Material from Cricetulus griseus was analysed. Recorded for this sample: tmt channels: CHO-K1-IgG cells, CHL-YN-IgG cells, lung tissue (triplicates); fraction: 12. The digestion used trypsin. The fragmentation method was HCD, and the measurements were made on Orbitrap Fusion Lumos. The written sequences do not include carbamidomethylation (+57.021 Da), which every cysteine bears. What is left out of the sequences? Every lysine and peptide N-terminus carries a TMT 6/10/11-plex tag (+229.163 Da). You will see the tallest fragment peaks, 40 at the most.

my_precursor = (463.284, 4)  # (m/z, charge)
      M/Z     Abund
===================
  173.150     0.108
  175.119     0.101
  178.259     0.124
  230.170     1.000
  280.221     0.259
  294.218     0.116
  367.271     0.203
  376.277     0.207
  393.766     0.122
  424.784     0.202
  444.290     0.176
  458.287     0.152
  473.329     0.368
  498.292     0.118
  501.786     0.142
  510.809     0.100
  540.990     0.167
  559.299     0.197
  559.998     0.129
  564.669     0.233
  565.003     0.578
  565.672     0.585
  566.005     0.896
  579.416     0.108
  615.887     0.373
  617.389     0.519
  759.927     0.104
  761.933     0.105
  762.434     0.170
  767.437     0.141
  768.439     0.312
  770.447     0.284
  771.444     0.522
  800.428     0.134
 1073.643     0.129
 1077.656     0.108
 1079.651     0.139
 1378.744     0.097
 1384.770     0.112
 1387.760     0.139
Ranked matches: {"NKEGDDKK": 0.90}
PTMs: only the fixed ones
Molecular formula: C69[13C]16H144N16[15N]4O24
Theoretical neutral mass: 1849.1081 Da
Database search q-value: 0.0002
Protein: Zinc finger RNA-binding protein (Zfr, A0A9J7JD48)
Residues: 778-785
Measured neutral mass: 1849.107 Da
Residues the ladder does not order: N1-E3, G4-D5
What each peak is: 230.170 (tag ion), 376.277 (y1), 367.271 (y2++), 424.784 (y3++), 559.299 (b6++), 501.786 (b5++), 510.809 (y5++)